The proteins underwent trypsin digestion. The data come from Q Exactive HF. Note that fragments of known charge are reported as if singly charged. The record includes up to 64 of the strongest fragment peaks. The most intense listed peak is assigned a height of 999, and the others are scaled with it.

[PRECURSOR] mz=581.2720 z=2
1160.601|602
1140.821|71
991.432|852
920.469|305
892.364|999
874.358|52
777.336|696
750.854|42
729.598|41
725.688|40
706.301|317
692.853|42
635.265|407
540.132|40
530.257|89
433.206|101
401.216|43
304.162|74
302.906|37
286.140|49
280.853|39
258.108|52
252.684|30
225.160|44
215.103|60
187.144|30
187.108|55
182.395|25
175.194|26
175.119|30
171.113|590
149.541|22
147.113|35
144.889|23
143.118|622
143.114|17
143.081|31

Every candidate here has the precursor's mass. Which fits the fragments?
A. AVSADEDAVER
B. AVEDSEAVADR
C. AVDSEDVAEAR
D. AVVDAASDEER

D, i.e. AVVDAASDEER.

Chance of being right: 0.99
What each peak is: 143.081 is internal AA, 143.118 is a2, 171.113 is b2, 175.119 is y1, 187.108 is internal VD-CO, 215.103 is internal VD, 258.108 is internal DAA, 286.140 is internal VDA, 304.162 is y2, 433.206 is y3, 635.265 is y5, 706.301 is y6, 777.336 is y7, 874.358 is y8-H2O, 892.364 is y8, 991.432 is y9